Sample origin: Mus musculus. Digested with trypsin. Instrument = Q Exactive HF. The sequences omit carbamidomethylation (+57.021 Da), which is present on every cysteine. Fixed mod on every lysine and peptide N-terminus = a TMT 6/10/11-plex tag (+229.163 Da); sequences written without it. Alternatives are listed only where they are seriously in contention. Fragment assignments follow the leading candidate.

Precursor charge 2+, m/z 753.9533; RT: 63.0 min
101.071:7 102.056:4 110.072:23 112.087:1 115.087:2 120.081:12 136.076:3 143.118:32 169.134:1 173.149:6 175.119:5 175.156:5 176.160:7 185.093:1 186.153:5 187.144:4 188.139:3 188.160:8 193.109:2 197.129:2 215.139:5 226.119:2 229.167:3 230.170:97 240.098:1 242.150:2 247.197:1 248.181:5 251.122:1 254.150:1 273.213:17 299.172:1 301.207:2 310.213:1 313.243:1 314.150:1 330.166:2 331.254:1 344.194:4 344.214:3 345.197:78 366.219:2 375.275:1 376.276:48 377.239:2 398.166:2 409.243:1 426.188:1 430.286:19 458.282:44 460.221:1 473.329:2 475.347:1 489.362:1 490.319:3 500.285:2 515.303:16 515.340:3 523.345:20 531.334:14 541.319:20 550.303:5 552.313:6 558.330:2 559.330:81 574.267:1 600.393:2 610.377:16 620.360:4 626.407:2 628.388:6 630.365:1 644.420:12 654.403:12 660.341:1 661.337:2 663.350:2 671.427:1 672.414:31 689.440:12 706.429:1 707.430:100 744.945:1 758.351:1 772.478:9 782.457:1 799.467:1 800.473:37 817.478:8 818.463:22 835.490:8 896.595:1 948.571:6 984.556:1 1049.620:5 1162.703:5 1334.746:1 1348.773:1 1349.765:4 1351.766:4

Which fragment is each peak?
707.430 y_4; 230.170 cleaved tag; 559.330 b_3; 345.197 b_1; 376.276 y_1; 458.282 b_2; 800.473 b_5; 672.414 b_4; 818.463 y_5-17; 541.319 b_3-18; 523.345 y_2; 430.286 a_2; 610.377 y_3; 531.334 a_3; 644.420 a_4; 654.403 b_4-18; 120.081 immonium F; 772.478 a_5; 817.478 y_5-18; 835.490 y_5; 101.071 immonium Q; 948.571 y_6; 1049.620 y_7; 215.139 LT internal; 1162.703 y_8; 187.144 LT-28 internal; 197.129 LT-18 internal; 226.119 QP internal; 242.150 IQ internal; 984.556 b_7; 782.457 b_5-18; 460.221 QPSF internal; 185.093 PS internal; 744.945 parent-18^2; 409.243 y_5-18^2

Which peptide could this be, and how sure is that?
DLTIQPSFK
Match probability: 99%